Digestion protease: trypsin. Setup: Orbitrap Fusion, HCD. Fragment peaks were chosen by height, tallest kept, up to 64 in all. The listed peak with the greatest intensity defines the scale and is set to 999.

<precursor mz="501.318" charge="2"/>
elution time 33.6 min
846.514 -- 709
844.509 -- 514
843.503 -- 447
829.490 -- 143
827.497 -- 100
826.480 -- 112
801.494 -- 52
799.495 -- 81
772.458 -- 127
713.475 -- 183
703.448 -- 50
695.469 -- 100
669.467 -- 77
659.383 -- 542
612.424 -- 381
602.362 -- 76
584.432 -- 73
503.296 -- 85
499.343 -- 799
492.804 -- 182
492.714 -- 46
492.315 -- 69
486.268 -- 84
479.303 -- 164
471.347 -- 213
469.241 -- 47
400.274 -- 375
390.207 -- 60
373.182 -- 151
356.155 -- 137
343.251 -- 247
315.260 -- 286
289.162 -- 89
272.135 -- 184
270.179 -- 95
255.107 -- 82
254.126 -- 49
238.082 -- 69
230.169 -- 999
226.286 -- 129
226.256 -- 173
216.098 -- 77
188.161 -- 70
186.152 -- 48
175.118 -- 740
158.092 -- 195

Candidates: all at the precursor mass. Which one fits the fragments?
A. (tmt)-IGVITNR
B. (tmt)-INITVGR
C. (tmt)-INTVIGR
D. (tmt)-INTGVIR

A.

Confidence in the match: very high, 99%
Peak labels:
whole tag 230.169
b3 499.343
y1 175.118
y6 659.383
b4 612.424
b2 400.274
a1 315.260
b1 343.251
a3 471.347
y1-NH3 158.092
y2-NH3 272.135
b5 713.475
prec-NH3++ 492.804
y3-NH3 373.182
b5-H2O 695.469
int(GVI) 270.179
y2 289.162
y4 503.296
y4-NH3 486.268
int(TN) 216.098
y5 602.362
a4 584.432
prec-H2O++ 492.315
y3 390.207